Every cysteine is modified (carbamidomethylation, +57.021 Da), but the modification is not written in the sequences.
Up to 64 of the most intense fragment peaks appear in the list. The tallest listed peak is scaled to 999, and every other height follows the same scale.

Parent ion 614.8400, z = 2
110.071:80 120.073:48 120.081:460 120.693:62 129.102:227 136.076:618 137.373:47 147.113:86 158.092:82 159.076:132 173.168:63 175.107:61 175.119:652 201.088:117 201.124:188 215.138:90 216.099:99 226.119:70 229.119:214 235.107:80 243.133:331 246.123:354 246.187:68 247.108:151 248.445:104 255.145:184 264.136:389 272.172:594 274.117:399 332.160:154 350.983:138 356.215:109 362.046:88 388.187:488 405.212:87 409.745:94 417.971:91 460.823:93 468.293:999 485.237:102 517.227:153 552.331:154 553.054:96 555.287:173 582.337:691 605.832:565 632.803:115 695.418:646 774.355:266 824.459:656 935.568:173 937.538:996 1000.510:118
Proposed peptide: QYLEINPVPR (confidence 99%)
Modified residues: none
Source protein: Carboxylesterase 3 (CES3, Q6UWW8)
Position in protein: 525-534
Organism: Homo sapiens
Residues the ladder does not order: Q1-Y2, P7-V8
Labelled peaks: 175.119 = y_1, 272.172 = y_2, 468.293 = y_4, 582.337 = y_5, 695.418 = y_6, 824.459 = y_7, 937.538 = y_8, 405.212 = b_3, 158.092 = y_1-NH3, 255.145 = y_2-NH3, 274.117 = b_2-H2O, 388.187 = b_3-NH3, 517.227 = b_4-NH3, 264.136 = a_2, 605.832 = precursor-H2O(2+), 215.138 = internal-LE-CO, 243.133 = internal-LE, 356.215 = internal-LEI, 136.076 = imm Y

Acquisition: Material from Homo sapiens was analysed. The technique used to fragment the peptides was HCD.